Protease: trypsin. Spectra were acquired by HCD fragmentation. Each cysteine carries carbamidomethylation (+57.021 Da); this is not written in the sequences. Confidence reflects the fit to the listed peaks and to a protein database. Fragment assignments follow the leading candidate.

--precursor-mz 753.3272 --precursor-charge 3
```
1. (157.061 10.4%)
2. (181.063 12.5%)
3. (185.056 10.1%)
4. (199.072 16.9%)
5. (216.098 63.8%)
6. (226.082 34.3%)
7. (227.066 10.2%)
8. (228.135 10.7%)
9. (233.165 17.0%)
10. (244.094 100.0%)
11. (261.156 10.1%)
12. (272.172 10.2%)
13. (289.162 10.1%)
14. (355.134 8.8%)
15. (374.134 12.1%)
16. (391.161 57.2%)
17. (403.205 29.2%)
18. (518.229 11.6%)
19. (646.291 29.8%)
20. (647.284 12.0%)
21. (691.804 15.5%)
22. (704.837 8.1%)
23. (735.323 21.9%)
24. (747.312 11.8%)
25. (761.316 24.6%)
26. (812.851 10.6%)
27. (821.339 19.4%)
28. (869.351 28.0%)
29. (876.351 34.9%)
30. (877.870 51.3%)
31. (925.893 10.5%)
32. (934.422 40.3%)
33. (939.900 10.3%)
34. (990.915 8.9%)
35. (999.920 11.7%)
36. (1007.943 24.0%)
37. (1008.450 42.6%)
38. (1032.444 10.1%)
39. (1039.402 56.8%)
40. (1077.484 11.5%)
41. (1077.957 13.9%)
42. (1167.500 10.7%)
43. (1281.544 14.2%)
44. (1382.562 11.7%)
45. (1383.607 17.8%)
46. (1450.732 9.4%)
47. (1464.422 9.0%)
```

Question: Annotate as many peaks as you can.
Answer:
ion	m/z
y(2) +NR	289.16
y(3) +N	403.21
y(4) +D	518.23
y(5) +Q	646.29
y(6) +D	761.32
y(7) +D	876.35
y(8) +Y	1039.40
y(9) +K	1167.50
y(10) +N	1281.54
y(14)(2+)	877.87
y(15)(2+) +I	934.42
y(16)(2+) +F	1007.94
b(2) +NE	244.09
b(3) +F	391.16
b(11)(2+)	691.80
y(14)-17(2+)	869.35
y(15)-17(2+)	925.89
b(2)-18	226.08
b(2)-17	227.07
b(3)-17	374.13
a(2)	216.10
parent-18(3+)	747.31
int IN	228.14
y(16)(2+) isotope	1008.45

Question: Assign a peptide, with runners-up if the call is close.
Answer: NEFINEETNKYDDQDNNR (confident)

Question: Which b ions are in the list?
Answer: b2, b3 and b11.

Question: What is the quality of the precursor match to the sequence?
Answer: Using the theoretical m/z of 753.3246, one obtains an error of +3.5 ppm.

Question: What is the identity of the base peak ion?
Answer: m/z 244.094 is labelled b(2), which refers to the first 2 residues (NE), charge 1+.

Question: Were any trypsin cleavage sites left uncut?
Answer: Missed cleavage count: 1; located after K10.